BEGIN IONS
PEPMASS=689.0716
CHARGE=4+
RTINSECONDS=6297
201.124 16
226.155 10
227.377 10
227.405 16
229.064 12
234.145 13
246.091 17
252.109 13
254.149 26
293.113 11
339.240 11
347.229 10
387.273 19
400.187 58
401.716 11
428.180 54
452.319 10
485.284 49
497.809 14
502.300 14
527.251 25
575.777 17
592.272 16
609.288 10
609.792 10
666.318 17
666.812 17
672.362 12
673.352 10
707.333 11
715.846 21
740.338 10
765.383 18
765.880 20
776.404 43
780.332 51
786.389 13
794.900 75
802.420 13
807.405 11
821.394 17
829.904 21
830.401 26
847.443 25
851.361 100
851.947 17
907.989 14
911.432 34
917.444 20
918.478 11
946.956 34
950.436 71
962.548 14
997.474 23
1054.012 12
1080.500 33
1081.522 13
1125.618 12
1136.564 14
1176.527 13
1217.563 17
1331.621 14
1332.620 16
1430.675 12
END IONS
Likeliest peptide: MNQDASLTAYEVVNHYDYHDLVR
Estimated probability: 0.99
Modified residues: none; Share of listed intensity explained: 34%; Backbone bonds with an ion: 15 of 22; Protein: Ribosomal RNA small subunit methyltransferase H (rsmH, Q04MC7); Taxon: Streptococcus pneumoniae; Measured neutral mass: 2752.257 Da
Fragment ions:
387.273	y3 +LVR
502.300	y4 +D
802.420	y6 +YH
401.716	y6++
917.444	y7 +D
1080.500	y8 +Y
1217.563	y9 +H
609.288	y9++
1331.621	y10 +N
666.318	y10++
1430.675	y11 +V
715.846	y11++
765.383	y12++ +V
829.904	y13++ +E
911.432	y14++ +Y
946.956	y15++ +A
997.474	y16++ +T
1054.012	y17++ +L
246.091	b2 +MN
707.333	y11-NH3++
821.394	y13-NH3++
229.064	b2-NH3
609.792	y9++ isotope
765.880	y12++ isotope
830.401	y13++ isotope
1332.620	y10 isotope

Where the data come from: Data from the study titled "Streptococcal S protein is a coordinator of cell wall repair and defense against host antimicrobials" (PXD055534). Sample from Streptococcus pneumoniae D39. Conditions of this sample: strain: D39; material: cell lysate; medium: C+Y medium; time: exponential phase (OD600 0.2); extract: GFP-Trap pull-down. For digestion, trypsin was used. The measurements were made on Orbitrap Exploris 480.